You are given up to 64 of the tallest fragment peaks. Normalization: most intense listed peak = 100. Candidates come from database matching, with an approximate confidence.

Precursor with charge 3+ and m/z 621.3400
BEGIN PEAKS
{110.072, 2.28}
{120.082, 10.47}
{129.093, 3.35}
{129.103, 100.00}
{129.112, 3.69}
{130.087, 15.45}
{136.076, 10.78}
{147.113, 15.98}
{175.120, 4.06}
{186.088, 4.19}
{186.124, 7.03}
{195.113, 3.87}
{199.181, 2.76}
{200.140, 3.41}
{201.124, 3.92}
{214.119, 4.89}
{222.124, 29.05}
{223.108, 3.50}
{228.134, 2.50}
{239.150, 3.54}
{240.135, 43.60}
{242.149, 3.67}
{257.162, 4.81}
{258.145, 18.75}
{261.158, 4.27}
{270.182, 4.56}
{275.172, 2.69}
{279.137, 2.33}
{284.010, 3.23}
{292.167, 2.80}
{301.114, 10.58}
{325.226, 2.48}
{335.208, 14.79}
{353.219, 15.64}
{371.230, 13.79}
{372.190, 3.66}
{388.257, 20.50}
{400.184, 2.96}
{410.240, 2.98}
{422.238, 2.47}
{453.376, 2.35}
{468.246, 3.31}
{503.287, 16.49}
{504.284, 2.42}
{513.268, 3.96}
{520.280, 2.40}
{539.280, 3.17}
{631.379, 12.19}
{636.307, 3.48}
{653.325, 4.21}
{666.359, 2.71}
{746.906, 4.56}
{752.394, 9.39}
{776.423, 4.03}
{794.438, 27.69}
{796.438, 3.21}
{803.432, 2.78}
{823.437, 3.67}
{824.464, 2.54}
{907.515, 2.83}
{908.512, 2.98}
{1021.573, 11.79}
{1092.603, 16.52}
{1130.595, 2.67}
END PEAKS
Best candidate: EKLGENVANIYKDLQK (secure, 99%)
PTMs: none
Formula: C82H136N22O27
Theoretical neutral mass: 1860.9945 Da
Matched intensity: 75%
Cleavages seen: 11 of 15
From protein: F-box only protein 7 (FBXO7, Q9Y3I1)
Protein positions: 288-303
Measured neutral mass: 1860.998 Da
Stretches of unproven order: E1-K2, G4-V7
Marked peaks:
129.103	y1-18
130.087	y1-17
136.076	imm Y
147.113	y1
186.088	internal AN
186.124	internal NV-28
200.140	internal NI-28
214.119	internal NV
228.134	internal NI
240.135	b2-18
242.149	internal LQ
257.162	y2-18
258.145	b2
275.172	y2
292.167	internal YK
301.114	internal GEN
353.219	b3-18
371.230	b3
388.257	y3
400.184	internal GENV
410.240	b4-18
503.287	y4
520.280	internal IYKD
539.280	b5-18
631.379	y5
653.325	b6-18
752.394	b7-18
776.423	y6-18
794.438	y6
823.437	b8-18
907.515	y7
908.512	y7 13C
1021.573	y8
1092.603	y9

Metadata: Biological source: Homo sapiens. The peptides result from digestion with trypsin. The fragmentation method was HCD.